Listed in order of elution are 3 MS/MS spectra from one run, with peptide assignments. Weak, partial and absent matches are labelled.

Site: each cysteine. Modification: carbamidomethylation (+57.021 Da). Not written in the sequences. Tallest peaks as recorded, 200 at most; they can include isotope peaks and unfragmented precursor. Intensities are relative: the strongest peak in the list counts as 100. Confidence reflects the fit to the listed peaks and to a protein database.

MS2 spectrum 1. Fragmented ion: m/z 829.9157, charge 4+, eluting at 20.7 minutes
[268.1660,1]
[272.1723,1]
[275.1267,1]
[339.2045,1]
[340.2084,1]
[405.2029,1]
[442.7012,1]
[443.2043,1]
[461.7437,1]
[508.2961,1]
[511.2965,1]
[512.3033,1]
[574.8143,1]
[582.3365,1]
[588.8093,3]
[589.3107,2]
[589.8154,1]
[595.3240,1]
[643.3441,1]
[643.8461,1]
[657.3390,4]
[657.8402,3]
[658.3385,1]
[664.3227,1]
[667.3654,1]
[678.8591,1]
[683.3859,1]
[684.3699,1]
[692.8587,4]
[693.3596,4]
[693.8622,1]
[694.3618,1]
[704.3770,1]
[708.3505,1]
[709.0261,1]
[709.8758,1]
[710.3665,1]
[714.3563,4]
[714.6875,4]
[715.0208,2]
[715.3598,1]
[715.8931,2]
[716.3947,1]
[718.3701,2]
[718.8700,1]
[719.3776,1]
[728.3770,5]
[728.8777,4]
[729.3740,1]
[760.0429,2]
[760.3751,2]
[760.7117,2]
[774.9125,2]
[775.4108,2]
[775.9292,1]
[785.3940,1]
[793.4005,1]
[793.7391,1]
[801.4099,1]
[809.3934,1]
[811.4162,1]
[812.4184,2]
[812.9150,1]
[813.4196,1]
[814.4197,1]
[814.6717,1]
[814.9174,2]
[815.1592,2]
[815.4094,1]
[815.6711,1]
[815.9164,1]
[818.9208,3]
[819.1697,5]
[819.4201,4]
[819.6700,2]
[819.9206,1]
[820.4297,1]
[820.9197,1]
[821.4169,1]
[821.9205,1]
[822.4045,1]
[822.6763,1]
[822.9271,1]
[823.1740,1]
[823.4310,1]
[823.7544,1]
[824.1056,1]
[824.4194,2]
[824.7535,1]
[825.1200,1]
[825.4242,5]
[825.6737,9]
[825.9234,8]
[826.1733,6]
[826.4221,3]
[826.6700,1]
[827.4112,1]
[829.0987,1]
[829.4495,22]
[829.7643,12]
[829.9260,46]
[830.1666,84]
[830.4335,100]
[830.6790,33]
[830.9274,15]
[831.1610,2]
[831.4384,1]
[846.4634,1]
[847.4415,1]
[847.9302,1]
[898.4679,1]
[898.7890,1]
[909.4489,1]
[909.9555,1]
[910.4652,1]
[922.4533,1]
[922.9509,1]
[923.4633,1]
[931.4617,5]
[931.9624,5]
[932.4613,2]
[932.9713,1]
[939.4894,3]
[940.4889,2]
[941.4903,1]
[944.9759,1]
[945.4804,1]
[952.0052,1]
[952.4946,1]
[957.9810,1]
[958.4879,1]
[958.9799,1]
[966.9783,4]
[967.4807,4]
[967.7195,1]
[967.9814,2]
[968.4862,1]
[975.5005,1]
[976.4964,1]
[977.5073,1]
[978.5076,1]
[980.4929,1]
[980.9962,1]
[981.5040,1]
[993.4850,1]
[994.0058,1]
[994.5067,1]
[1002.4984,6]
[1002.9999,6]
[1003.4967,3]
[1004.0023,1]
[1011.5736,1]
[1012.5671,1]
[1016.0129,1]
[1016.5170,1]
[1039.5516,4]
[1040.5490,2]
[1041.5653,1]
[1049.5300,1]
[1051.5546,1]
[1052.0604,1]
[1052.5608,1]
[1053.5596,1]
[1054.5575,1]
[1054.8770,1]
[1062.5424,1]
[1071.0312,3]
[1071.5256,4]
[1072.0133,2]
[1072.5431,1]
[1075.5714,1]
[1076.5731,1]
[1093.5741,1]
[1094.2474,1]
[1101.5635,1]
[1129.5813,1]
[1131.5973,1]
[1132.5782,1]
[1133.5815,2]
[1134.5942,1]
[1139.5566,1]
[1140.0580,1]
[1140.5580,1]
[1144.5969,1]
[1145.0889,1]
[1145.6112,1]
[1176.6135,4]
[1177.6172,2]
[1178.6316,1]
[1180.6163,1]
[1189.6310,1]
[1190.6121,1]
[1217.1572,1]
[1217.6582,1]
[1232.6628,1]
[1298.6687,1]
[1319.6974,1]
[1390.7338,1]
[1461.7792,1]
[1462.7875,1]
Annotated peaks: nothing assigned
Proposed peptides: unidentified

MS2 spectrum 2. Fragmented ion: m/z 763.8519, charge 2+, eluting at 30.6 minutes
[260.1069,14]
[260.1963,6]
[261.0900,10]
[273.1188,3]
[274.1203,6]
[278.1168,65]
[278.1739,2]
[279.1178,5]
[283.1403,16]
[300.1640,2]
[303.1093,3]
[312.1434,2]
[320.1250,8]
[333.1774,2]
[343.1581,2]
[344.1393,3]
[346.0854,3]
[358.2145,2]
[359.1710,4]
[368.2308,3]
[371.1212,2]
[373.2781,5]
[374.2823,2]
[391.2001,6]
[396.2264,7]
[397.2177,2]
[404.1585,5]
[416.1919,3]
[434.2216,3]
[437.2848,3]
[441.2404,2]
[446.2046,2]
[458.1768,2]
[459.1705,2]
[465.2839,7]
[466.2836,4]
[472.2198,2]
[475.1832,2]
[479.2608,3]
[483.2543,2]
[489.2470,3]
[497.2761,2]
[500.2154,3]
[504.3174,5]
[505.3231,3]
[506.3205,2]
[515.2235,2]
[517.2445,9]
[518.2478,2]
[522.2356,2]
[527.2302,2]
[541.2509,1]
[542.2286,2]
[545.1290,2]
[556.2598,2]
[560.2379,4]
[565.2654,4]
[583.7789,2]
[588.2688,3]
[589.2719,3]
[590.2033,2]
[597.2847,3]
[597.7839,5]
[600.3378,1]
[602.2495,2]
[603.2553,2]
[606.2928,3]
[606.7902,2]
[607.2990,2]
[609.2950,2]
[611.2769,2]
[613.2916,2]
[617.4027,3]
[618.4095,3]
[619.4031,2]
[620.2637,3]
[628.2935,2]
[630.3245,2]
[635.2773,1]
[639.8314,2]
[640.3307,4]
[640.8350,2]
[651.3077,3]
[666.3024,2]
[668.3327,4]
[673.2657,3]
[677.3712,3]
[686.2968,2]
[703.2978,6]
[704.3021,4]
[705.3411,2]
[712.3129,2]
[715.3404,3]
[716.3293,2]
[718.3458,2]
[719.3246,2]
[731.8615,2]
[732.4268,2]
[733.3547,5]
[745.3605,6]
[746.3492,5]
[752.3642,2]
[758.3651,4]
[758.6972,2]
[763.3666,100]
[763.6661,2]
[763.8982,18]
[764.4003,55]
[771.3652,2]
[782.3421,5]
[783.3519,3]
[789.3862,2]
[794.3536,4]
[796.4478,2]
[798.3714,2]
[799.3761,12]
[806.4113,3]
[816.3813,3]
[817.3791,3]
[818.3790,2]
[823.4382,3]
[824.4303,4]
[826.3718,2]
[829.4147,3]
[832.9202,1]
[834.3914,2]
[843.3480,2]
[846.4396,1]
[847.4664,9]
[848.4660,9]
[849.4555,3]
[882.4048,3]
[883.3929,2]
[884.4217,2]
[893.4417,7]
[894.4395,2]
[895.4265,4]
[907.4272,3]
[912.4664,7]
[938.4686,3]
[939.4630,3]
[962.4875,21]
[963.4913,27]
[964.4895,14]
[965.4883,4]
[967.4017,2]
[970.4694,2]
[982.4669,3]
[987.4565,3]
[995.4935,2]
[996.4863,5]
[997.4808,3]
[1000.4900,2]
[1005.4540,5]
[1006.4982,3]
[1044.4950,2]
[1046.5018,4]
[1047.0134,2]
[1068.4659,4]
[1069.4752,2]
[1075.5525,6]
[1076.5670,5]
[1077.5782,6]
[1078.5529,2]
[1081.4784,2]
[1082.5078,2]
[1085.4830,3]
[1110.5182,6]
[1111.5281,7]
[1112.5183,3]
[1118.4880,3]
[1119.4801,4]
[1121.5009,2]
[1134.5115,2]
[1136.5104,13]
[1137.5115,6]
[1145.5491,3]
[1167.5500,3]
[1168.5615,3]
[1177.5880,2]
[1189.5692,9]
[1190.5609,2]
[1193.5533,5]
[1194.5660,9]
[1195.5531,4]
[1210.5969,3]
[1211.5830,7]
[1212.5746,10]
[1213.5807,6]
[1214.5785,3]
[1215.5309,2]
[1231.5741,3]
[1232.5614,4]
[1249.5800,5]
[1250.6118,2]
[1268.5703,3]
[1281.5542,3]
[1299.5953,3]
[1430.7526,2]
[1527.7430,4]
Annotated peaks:
ion	m/z
y2+	278.1168
y3+	391.2001
y4+	522.2356
y7+	794.3536
y8+	907.4272
y11+	1189.5692
b6+	620.2637
b7+	733.3547
b8+	834.3914
b10+	1005.4540
b11+	1136.5104
b12+	1249.5800
y2-H2O+	260.1069
b3-H2O+	320.1250
b6-H2O+	602.2495
b7-H2O+	715.3404
b7-NH3+	716.3293
b8-H2O+	816.3813
b10-H2O+	987.4565
b11-H2O+	1118.4880
b11-NH3+	1119.4801
b12-H2O+	1231.5741
b12-NH3+	1232.5614
internal-TGN	273.1188
internal-PGQ	283.1403
internal-GNM	303.1093
internal-PGQI	396.2264
internal-TGNM	404.1585
internal-YPGQ	446.2046
y2+ isotope	279.1178
b6-H2O+ isotope	603.2553
b8-H2O+ isotope	817.3791
b8-H2O+ 2nd isotope	818.3790
b11+ isotope	1137.5115
Proposed peptides:
1. SSYPGQITGNMICV: 0.90
Modified residues: only the fixed ones
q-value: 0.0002
Taxon: Sus scrofa

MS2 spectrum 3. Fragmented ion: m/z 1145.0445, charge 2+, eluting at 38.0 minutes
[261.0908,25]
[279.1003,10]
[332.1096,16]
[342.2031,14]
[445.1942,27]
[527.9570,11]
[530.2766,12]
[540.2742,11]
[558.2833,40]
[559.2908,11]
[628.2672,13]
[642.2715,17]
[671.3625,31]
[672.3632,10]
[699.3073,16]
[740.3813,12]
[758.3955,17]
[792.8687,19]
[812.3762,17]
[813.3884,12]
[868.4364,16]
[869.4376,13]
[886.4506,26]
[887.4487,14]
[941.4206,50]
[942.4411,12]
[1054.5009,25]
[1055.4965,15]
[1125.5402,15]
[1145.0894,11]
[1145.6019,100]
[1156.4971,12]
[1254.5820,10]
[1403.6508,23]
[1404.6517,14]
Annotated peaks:
ion	m/z
y2+	279.1003
y13+	1403.6508
b3+	332.1096
b4+	445.1942
b5+	558.2833
b6+	671.3625
b7+	758.3955
b8+	886.4506
y2-H2O+	261.0908
b5-H2O+	540.2742
b7-H2O+	740.3813
b8-H2O+	868.4364
internal-DLL	342.2031
b5+ isotope	559.2908
b6+ isotope	672.3632
b8-H2O+ isotope	869.4376
b8+ isotope	887.4487
y13+ isotope	1404.6517
Proposed peptides:
1. TDDLLLSQPDTGEQALEIAEM: 0.90
Modified residues: none
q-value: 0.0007

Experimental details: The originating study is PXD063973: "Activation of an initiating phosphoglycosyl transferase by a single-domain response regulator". Species sampled: Myxococcus xanthus DK 1622. Experimental condition: strain: DK1622 background; material: cells. The digesting enzyme was trypsin. Spectra were recorded on Orbitrap Exploris 480 using HCD fragmentation.